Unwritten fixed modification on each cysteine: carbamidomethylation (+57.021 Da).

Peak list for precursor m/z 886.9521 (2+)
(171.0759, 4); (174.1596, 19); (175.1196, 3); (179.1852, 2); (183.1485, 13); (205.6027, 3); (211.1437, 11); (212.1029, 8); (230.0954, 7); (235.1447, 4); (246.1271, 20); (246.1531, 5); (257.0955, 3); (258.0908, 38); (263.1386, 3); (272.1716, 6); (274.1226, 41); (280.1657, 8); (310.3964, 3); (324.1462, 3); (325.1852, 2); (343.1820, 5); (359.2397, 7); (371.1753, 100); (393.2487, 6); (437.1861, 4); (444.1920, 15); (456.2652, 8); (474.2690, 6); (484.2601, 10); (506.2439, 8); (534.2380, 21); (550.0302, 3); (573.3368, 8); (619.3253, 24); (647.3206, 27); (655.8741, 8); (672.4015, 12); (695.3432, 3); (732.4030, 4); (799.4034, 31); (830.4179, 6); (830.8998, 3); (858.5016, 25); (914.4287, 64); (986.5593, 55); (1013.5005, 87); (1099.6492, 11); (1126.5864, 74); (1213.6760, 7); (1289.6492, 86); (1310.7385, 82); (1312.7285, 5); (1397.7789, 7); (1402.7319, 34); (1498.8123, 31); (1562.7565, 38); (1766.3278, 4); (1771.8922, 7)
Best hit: LPCIYLVDS(+27.99)GGANLPR
Certainty: moderate
Precursor neutral mass: 1771.890 Da
Marked peaks:
y1 +R	175.12
y2 +P	272.17
y8	799.40
y9 +D	914.43
y10 +V	1013.50
y11 +L	1126.59
y12 +Y	1289.65
y13 +I	1402.73
y14 +C	1562.76
y15^2 +P	830.42
b2 +LP	211.14
b3 +C	371.18
b4 +I	484.26
b5 +Y	647.32
a2	183.15
a3	343.18
a4	456.27
a5	619.33
int PC-CO	230.10
int CI-CO	246.13
int PC	258.09
int CI	274.12
int NLP	325.19
int CIY	437.19
int PCIY	534.24

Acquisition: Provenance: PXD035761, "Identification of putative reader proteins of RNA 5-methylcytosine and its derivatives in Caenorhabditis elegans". Source organism: Caenorhabditis elegans. Sample conditions: material: whole worm lysate, RNA bait pulldown; time: gravid adult; medium: NGM plates with E. coli HB101. The protease here was trypsin. The instrument in this experiment was Q Exactive. Fragments with a clear isotope pattern were recalculated as singly charged ions.